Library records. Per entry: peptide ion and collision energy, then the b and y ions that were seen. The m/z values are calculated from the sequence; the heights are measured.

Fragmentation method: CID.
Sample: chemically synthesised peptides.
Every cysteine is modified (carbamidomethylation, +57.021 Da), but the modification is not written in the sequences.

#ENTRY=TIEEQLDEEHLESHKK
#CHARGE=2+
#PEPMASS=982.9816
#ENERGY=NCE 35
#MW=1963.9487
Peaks
909.929 100.0 (b15^2+) / 1136.569 71.3 (y9) / 875.916 71.1 (y14^2+) / 878.484 60.6 (y7) / 1251.596 60.6 (y10) / 1466.665 45.0 (b12) /
811.394 41.4 (y13^2+) / 1364.680 34.1 (y11) / 1337.622 32.3 (b11) / 499.299 31.2 (y4) / 628.341 29.6 (y5) / 1007.527 27.8 (y8) /
741.425 26.1 (y6) / 1224.538 22.8 (b10) / 829.394 13.1 (b7) / 1087.479 12.6 (b9) / 845.881 12.0 (b14^2+) / 714.367 11.8 (b6) /
1492.739 11.5 (y12) / 344.182 9.6 (b3) / 1690.755 9.1 (b14) / 1553.697 9.1 (b13) / 601.283 8.6 (b5) / 412.267 8.0 (y3) /
473.224 7.4 (b4) / 1750.824 5.0 (y14) / 733.836 4.7 (b12^2+) / 958.436 3.1 (b8) / 1621.782 2.7 (y13) / 1818.850 2.0 (b15) /
626.302 1.4 (y10^2+) / 275.208 0.7 (y2)
$$$$

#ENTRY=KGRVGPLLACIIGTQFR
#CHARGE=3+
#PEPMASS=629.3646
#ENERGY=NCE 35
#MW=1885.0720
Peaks
608.315 100.0 (y5) / 721.399 81.0 (y6) / 583.347 63.7 (b11^2+) / 526.805 29.4 (b10^2+) / 639.889 29.2 (b12^2+) / 879.496 22.6 (y16^2+) /
834.483 22.1 (y7) / 446.790 20.6 (b9^2+) / 821.536 20.0 (b8) / 551.294 19.2 (y4) / 668.400 17.4 (b13^2+) / 892.573 13.2 (b9) /
994.514 12.9 (y8) / 411.271 11.7 (b8^2+) / 718.924 9.3 (b14^2+) / 708.452 9.2 (b7) / 533.279 8.8 (y9^2+) / 856.487 8.6 (b16^2+) /
595.367 8.2 (b6) / 498.315 8.1 (b5) / 782.953 7.8 (b15^2+) / 1065.551 7.6 (y9) / 497.761 7.4 (y8^2+) / 723.400 7.1 (y13^2+) /
450.246 6.0 (y3) / 772.935 5.6 (y14^2+) / 342.225 4.9 (b3) / 354.729 4.3 (b7^2+) / 850.985 4.1 (y15^2+) / 322.187 3.9 (y2) /
441.293 3.6 (b4) / 694.890 2.9 (y12^2+) / 646.363 2.8 (y11^2+) / 1165.687 2.5 (b11) / 361.203 2.3 (y6^2+) / 298.187 1.9 (b6^2+) /
276.150 1.7 (y4^2+) / 1052.603 1.6 (b10) / 1178.635 0.6 (y10) / 186.124 0.5 (b2) / 304.661 0.5 (y5^2+) / 221.150 0.2 (b4^2+) /
1436.841 0.1 (b14) / 1335.793 0.1 (b13)
$$$$

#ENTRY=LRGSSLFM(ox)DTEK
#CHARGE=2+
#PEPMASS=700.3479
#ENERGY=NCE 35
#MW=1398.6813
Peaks
1023.493 100.0 (b9) / 377.203 87.1 (y3) / 1253.583 68.8 (b11) / 761.430 52.1 (b7) / 1130.503 33.4 (y10) / 614.362 30.2 (b6) /
908.466 29.1 (b8) / 1124.541 27.8 (b10) / 492.230 21.4 (y4) / 639.265 17.6 (y5) / 786.334 16.7 (y6) / 276.155 14.2 (y2) /
562.774 11.8 (b10^2+) / 270.192 10.7 (b2) / 627.295 10.5 (b11^2+) / 501.278 7.0 (b5) / 512.250 6.8 (b9^2+) / 986.450 6.6 (y8) /
899.418 5.3 (y7) / 643.806 4.8 (y11^2+) / 414.246 4.8 (b4) / 1073.482 3.6 (y9) / 327.214 3.3 (b3) / 381.219 2.0 (b7^2+) /
537.245 1.5 (y9^2+) / 565.755 1.3 (y10^2+) / 450.213 0.9 (y7^2+) / 307.685 0.2 (b6^2+)
$$$$